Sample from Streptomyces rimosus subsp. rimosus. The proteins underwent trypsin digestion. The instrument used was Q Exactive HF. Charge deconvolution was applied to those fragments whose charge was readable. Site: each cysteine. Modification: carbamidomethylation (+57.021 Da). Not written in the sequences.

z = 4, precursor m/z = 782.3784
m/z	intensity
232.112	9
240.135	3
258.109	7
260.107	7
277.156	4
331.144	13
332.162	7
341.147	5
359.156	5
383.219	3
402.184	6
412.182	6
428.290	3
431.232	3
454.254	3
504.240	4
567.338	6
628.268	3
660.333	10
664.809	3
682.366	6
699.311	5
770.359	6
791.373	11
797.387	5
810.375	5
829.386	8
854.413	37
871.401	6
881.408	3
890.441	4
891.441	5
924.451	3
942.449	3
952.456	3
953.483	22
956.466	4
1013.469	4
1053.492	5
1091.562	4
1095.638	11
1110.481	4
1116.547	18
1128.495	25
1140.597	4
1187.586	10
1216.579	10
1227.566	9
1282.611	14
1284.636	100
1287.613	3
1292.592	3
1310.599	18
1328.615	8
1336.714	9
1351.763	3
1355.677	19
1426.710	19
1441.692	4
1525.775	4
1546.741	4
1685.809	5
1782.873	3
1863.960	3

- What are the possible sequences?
  DAATAAGRDPSDVTICVAAPAYVGDDLAHAR
Confidence: confident
Close rivals: none

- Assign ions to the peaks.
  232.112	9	int CV-28
240.135	3	int AAP
258.109	7	b3
260.107	7	int CV
277.156	4	?
331.144	13	int CVA
332.162	7	int PAY
341.147	5	b4-18
359.156	5	b4
383.219	3	y3
402.184	6	int CVAA
412.182	6	b5-18
428.290	3	?
431.232	3	int PAYV
454.254	3	y4
504.240	4	?
567.338	6	y5
628.268	3	?
660.333	10	?
664.809	3	b14^2
682.366	6	y6
699.311	5	?
770.359	6	?
791.373	11	?
797.387	5	y7
810.375	5	?
829.386	8	b9
854.413	37	y8
871.401	6	?
881.408	3	?
890.441	4	?
891.441	5	y17-17^2
924.451	3	?
942.449	3	?
952.456	3	?
953.483	22	y9
956.466	4	?
1013.469	4	b11
1053.492	5	?
1091.562	4	?
1095.638	11	?
1110.481	4	b12-18
1116.547	18	y10
1128.495	25	b12
1140.597	4	?
1187.586	10	y11
1216.579	10	?
1227.566	9	b13
1282.611	14	?
1284.636	100	y12
1287.613	3	?
1292.592	3	?
1310.599	18	b14-18
1328.615	8	b14
1336.714	9	?
1351.763	3	?
1355.677	19	y13
1426.710	19	y14
1441.692	4	b15
1525.775	4	y15
1546.741	4	?
1685.809	5	y16
1782.873	3	?
1863.960	3	?